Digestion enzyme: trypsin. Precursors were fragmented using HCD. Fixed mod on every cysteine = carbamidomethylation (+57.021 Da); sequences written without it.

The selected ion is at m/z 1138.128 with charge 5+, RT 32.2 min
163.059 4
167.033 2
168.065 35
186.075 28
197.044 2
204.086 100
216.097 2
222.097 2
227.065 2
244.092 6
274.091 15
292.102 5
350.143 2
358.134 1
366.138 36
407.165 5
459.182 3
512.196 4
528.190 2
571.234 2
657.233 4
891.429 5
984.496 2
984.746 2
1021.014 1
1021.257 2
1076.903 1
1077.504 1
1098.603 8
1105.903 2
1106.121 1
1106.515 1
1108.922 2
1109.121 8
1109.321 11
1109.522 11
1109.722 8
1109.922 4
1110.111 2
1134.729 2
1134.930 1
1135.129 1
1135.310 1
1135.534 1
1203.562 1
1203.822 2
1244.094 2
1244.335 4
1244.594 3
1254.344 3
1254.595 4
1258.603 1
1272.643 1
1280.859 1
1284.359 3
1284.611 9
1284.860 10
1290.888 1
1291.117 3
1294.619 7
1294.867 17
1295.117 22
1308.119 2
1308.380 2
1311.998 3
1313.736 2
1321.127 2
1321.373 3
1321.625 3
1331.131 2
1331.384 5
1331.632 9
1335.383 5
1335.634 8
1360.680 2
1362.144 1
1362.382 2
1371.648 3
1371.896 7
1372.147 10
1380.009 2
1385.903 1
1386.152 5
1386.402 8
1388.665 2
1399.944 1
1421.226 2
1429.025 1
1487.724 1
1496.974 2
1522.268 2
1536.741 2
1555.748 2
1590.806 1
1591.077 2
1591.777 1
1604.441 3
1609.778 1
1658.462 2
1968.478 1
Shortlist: no confident match
Precursor neutral mass: 5685.604 Da